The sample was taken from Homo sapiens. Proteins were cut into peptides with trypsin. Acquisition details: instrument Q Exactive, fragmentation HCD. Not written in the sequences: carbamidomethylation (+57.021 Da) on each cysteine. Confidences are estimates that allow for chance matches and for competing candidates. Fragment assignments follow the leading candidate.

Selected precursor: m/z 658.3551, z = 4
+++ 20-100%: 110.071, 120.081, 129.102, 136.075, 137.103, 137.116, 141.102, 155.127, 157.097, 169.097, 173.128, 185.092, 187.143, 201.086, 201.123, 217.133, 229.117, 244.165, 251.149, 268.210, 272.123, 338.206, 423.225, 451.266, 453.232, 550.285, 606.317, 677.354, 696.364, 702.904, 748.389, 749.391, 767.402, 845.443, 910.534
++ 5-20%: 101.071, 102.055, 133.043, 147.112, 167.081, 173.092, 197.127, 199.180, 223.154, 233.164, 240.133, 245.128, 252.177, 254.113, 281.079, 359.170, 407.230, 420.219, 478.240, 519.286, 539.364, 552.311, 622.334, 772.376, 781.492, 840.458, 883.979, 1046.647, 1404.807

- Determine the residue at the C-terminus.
  K, that is, lysine.

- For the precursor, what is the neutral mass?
  A neutral mass of 2629.391 Da follows from (m/z − 1.00728) × 4.

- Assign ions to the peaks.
  * 155.127 = y1
* 268.210 = y2
* 539.364 = y5
* 781.492 = y7
* 910.534 = y8
* 1046.647 = y9
* 1404.807 = y12
* 702.904 = y12(2+)
* 840.458 = y15(2+)
* 883.979 = y16(2+)
* 201.123 = b2
* 451.266 = b4
* 552.311 = b5
* 696.364 = b7
* 767.402 = b8
* 137.116 = y1-H2O
* 217.133 = b4-H2O(2+)
* 749.391 = b8-H2O
* 173.128 = a2
* 254.113 = int(PSS-H2O)
* 272.123 = int(PSS)
* 359.170 = int(PFN)
* 102.055 = immonium E
* 110.071 = immonium H
* 120.081 = immonium F

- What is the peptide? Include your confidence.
    TVLHTGSAPSSSTPFNK(+8.01)EELSAILK(+8.01), probability 99%

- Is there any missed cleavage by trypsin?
  None were missed.

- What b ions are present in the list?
  b2, b4, b5, b7 and b8.

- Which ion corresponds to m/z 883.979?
  The peak at m/z 883.979 comes from y16(2+), that is, the last 16 residues (SSSTPFNKEELSAILK), charge 2+.